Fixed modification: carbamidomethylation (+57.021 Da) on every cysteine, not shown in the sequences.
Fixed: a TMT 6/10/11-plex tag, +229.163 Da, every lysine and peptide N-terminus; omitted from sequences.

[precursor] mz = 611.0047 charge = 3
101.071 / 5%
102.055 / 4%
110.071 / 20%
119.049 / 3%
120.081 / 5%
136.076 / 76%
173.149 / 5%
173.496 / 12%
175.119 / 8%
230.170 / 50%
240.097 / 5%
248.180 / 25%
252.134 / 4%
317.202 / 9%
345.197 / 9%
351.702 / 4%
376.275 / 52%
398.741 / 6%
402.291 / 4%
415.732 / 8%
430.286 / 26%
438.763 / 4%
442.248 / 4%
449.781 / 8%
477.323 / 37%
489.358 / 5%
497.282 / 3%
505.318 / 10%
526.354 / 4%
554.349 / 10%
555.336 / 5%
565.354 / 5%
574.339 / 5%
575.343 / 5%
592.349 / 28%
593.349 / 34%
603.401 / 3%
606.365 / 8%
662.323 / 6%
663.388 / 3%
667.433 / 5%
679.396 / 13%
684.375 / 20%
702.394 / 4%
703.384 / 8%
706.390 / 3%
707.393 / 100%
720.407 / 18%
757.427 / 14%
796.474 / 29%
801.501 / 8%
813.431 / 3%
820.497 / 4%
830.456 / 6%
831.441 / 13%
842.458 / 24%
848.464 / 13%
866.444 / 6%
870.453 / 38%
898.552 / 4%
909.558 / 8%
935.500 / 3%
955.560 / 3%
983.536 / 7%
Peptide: SLYNYIQQDTK
Probability: 99%
Competing matches: none
Elemental formula: C77[13C]8H133N17[15N]2O25
Calculated monoisotopic mass: 1829.9929 Da
Bonds covered: 10 of 10
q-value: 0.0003
Source protein: Annexin A2 (ANXA2, P19620)
Organism: Sus scrofa
Measured neutral mass: 1829.992 Da
Order not fixed by the main ion series: none
Peaks accounted for: 707.393 -> b4, 136.076 -> Imm-Y, 376.275 -> y1, 230.170 -> cleaved tag, 870.453 -> b5, 477.323 -> y2, 593.349 -> b3, 592.349 -> y3, 430.286 -> b2, 842.458 -> a5, 720.407 -> y4, 831.441 -> y5-17, 848.464 -> y5, 679.396 -> a4, 317.202 -> b1, 703.384 -> y4-17, 415.732 -> y5-18^2+, 983.536 -> b6, 830.456 -> y5-18, 101.071 -> Imm-Q, 575.343 -> b3-18, 565.354 -> a3, 574.339 -> y3-18, 402.291 -> a2, 702.394 -> y4-18, 351.702 -> y4-18^2+
Likely co-fragmented peptide: DPIEPPGPPTNLK/3 at m/z 611.69, with 442.248 -> b2, 489.358 -> y2, 555.336 -> b3, 603.401 -> y3, 684.375 -> b4, 801.501 -> y5, 898.552 -> y6, 935.500 -> b7

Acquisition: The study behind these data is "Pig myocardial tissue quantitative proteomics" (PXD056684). Sample origin: Sus scrofa domesticus. Myocardial proteins were digested with trypsin on 30K filters and labelled with TMT10plex. Peptides were separated on a 50 cm C18 nano-column with a 300 min gradient and analysed on an Orbitrap Fusion by DDA with HCD fragmentation. Sample conditions: strain: Large White; material: myocardial tissue. The peptides come from proteins digested with trypsin. These are HCD spectra acquired on Orbitrap Fusion.